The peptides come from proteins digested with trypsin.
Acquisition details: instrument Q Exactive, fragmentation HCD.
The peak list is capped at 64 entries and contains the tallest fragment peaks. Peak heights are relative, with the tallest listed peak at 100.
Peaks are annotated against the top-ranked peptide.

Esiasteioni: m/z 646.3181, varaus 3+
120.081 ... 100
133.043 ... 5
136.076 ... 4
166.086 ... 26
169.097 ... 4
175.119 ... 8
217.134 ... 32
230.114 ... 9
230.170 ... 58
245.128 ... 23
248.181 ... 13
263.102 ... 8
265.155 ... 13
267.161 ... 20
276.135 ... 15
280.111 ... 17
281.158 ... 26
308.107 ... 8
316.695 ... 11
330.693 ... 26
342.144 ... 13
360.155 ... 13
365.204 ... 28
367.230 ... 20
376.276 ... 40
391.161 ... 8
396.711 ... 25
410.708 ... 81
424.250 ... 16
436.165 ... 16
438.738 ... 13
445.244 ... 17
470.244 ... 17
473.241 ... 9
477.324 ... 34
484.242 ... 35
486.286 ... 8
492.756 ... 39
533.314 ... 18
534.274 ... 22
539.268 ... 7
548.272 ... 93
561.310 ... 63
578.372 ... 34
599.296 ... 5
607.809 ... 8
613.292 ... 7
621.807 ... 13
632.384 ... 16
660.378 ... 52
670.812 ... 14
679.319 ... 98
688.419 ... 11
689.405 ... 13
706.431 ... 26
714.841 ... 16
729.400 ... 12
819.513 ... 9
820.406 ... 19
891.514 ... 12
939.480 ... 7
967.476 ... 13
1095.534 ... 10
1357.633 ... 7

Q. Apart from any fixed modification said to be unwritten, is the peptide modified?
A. Yes: a TMT 6/10/11-plex tag on the N-terminus and carbamidomethylation on C5.

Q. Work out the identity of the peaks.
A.
y1 +F	166.086
y2 +V	265.155
b1 +[+229.1629]-H	367.230
b2 +G	424.250
b3 +H	561.310
b3^2+	281.158
b4 +V	660.378
b4^2+	330.693
b5 +C[+57.0215]	820.406
b5^2+	410.708
b6 +F	967.476
b6^2+	484.242
b7 +Q	1095.534
b7^2+	548.272
b8^2+ +F	621.807
b9 +D	1357.633
b9^2+	679.319
b10^2+ +A	714.841
b7-H2O^2+	539.268
b8-NH3^2+	613.292
b9-NH3^2+	670.812
a3	533.314
a4	632.384
a6	939.480
internal-AP	169.097
internal-PF-CO	217.134
internal-PF	245.128
internal-FD	263.102
internal-FQ	276.135
internal-C[+57.0215]F-CO	280.111
internal-C[+57.0215]F	308.107
internal-QFD	391.161
internal-C[+57.0215]FQ	436.165
Imm-F	120.081
Imm-C(cam)	133.043
whole tag	230.170

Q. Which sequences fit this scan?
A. [+229.1629]-HGHVC[+57.0215]FQFDAPFVF, probability 0.99

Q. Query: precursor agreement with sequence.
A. m/z calculated: 646.3170. Resulting error: +1.6 ppm.